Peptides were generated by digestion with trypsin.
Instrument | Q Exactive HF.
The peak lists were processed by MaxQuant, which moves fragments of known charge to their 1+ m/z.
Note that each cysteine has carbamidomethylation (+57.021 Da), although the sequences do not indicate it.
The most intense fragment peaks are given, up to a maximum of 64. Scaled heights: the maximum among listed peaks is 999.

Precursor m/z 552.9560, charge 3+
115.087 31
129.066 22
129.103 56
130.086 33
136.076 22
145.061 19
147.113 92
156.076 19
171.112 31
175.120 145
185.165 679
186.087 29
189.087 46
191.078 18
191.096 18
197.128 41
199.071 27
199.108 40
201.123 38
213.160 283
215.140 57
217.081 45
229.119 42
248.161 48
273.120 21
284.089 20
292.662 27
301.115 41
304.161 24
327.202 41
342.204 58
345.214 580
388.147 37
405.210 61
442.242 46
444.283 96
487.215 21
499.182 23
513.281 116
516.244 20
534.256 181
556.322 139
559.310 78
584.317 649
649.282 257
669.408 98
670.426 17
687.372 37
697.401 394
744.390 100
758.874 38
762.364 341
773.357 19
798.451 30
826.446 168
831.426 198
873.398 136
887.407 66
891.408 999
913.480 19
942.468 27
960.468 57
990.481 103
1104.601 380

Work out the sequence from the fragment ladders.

The 3+ precursor ion, m/z 552.9560, has neutral mass 1655.846 Da.

Take water plus a proton (19.018) as the start and read the y series from the C-terminus:
y1 147.113: +128.095 = K
y2 248.161: +101.048 = T
y3 345.214: +97.053 = P
y4 444.283: +99.069 = V
y5 559.310: +115.027 = D
y6 687.372: +128.062 = Q
y7 744.390: +57.018 = G
y8 831.426: +87.036 = S
y9 960.468: +129.042 = E
Taking the last y ion from MH+ leaves 696.39 = unidentified residues

We read the b series from the N-terminus, starting from a proton (1.007):
b 442.242: +441.235 = unidentified residues
b 513.281: +71.039 = A
b 584.317: +71.036 = A
b 697.401: +113.084 = L/I
b 826.446: +129.045 = E
b 913.480: +87.034 = S

Result: {441.235}AALESGQDVPTK, incomplete where a mass is shown. L = Leu or Ile.

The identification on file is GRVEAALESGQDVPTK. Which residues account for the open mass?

441.235: GRVE, 441.234 by calculation
Its calculated mass is 1655.848 Da, and the precursor gives 1655.846.

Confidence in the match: secure
Fragment matches:
mz,ion
129.103,y1-H2O
130.086,y1-NH3
147.113,y1
248.161,y2
273.120,internal-SGQ
292.662,b6++
301.115,internal-GQD
327.202,y3-H2O
345.214,y3
388.147,internal-SGQD
405.210,b8-NH3++
442.242,b4
444.283,y4
513.281,b5
556.322,a6
559.310,y5
584.317,b6
669.408,a7
687.372,y6
697.401,b7
744.390,y7
798.451,a8
826.446,b8
831.426,y8
913.480,b9
960.468,y9